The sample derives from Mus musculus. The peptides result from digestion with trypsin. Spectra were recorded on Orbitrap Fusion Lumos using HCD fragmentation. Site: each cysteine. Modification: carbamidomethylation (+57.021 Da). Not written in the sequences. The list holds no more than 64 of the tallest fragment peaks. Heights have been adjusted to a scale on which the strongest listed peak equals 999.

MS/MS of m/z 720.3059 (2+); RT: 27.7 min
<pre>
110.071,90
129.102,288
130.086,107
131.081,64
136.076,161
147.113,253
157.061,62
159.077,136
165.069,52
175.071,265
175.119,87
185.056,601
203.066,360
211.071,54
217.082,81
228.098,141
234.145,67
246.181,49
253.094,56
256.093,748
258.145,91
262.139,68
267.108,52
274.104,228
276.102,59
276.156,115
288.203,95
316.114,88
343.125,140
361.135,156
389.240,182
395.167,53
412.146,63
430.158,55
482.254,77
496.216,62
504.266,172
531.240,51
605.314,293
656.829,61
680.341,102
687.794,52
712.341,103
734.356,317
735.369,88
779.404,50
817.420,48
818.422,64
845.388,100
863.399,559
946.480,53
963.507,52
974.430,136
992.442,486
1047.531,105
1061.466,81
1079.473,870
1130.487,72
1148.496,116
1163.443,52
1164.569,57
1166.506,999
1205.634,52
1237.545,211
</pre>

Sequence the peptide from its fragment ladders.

Precursor at m/z 720.3059 and 2+, hence neutral mass 1438.597 Da.

y series from the C-terminal end, starting value H2O + H+ (19.018):
y1 147.113: +128.095 = K
y2 276.156: +129.043 = E
y3 389.240: +113.084 = L/I
y4 504.266: +115.026 = D
y5 605.314: +101.048 = T
y6 734.356: +129.042 = E
y7 863.399: +129.043 = E
y8 992.442: +129.043 = E
y9 1079.473: +87.031 = S
y10 1166.506: +87.033 = S
y11 1237.545: +71.039 = A
Last y ion to MH+: 202.06 = possibly A + M, or D + S

b ladder, read from the N-terminal end, beginning with a proton (1.007):
b2 203.066: +202.059 = possibly A + M, or D + S
b3 274.104: +71.038 = A
b4 361.135: +87.031 = S

The steps fix <gap 202.059>ASSEEETDLEK, where a mass stands for residues that they leave open. Any L could be I.

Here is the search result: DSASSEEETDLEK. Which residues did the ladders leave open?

Gap 202.059 -> DS (202.059)
Calculated mass 1438.595 Da; observed 1438.597 Da.

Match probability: 0.99
Fragment annotation: 129.102 (y1-H2O) | 130.086 (y1-NH3) | 131.081 (int(SA-CO)) | 147.113 (y1) | 159.077 (int(SA)) | 175.071 (a2) | 185.056 (b2-H2O) | 203.066 (b2) | 217.082 (int(SE)) | 256.093 (b3-H2O) | 258.145 (y2-H2O) | 274.104 (b3) | 276.156 (y2) | 343.125 (b4-H2O) | 361.135 (b4) | 389.240 (y3) | 430.158 (b5-H2O) | 504.266 (y4) | 531.240 (y9-H2O++) | 605.314 (y5) | 734.356 (y6) | 845.388 (y7-H2O) | 863.399 (y7) | 974.430 (y8-H2O) | 992.442 (y8) | 1061.466 (y9-H2O) | 1079.473 (y9) | 1148.496 (y10-H2O) | 1166.506 (y10) | 1237.545 (y11)